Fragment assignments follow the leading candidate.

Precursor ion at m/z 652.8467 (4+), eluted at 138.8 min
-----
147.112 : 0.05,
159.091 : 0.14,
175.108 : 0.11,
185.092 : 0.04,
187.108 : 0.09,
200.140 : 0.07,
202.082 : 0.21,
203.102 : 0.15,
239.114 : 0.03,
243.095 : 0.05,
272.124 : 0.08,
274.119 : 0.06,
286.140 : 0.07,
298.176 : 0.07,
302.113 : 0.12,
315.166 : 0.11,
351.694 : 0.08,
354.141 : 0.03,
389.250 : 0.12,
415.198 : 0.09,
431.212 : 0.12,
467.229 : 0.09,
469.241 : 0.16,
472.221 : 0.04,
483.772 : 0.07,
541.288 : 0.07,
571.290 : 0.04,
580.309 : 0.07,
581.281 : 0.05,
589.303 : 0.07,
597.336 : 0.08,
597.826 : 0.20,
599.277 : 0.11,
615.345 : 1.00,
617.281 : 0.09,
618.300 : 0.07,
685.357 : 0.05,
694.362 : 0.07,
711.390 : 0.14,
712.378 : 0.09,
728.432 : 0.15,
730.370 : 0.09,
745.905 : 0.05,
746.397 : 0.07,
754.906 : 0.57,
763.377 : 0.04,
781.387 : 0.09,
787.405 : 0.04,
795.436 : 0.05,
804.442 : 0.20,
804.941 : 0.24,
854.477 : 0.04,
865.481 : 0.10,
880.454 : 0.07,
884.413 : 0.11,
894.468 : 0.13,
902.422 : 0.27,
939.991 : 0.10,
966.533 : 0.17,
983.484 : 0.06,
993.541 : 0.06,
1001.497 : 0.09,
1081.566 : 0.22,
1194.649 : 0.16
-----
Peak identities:
ion	m/z
y1	147.112
immonium W	159.091
a2	175.108
b2-H2O	185.092
VS internal	187.108
SN internal	202.082
b2	203.102
TH internal	239.114
GDV internal	272.124
DW-CO internal	274.119
LGD internal	286.140
b3-H2O	298.176
DW internal	302.113
SNL internal	315.166
DTH internal	354.141
y4	389.250
LDW internal	415.198
b4	431.212
PEGGK internal	469.241
DWLG internal	472.221
y9^2+	483.772
y10^2+	541.288
y6-H2O	597.336
y11^2+	597.826
b5-H2O	599.277
y6	615.345
y13^2+	711.390
y7	728.432
b6	730.370
y14-H2O^2+	745.905
y14-NH3^2+	746.397
y14^2+	754.906
b7	787.405
y15-H2O^2+	795.436
y15^2+	804.442
y15^2+ isotope	804.941
y8	865.481
b8-H2O	884.413
b8	902.422
y18^2+	939.991
y9	966.533
b9-H2O	983.484
b9	1001.497
y10	1081.566
y11	1194.649
ID: TTLDWLGDVVSNLLDTHIPEGGKK
Confidence in the match: confident, 99%
PTMs: none | Molecular formula: C116H186N30O38 | Calculated mass: 2607.3544 Da | Error: +1.2 ppm | Share of listed intensity explained: 83% | Backbone bonds with an ion: 16 of 23 | Taxon: Bdellovibrio bacteriovorus | Observed mass: 2607.358 Da | Order not shown by the fragments: L3-D4, W5-L6, N12-L13, P19-E20, G21-K23

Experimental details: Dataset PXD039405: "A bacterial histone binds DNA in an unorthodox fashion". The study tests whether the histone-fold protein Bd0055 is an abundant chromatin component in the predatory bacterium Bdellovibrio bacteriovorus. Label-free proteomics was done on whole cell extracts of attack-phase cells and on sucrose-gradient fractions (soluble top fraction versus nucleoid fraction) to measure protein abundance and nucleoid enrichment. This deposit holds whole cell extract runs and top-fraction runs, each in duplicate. Sample conditions: organism: Bdellovibrio bacteriovorus; material: cells; extract: whole cell extract; method: Q Exactive, HCD, 120 min gradient. enzyme=trypsin. Which fragmentation method? HCD.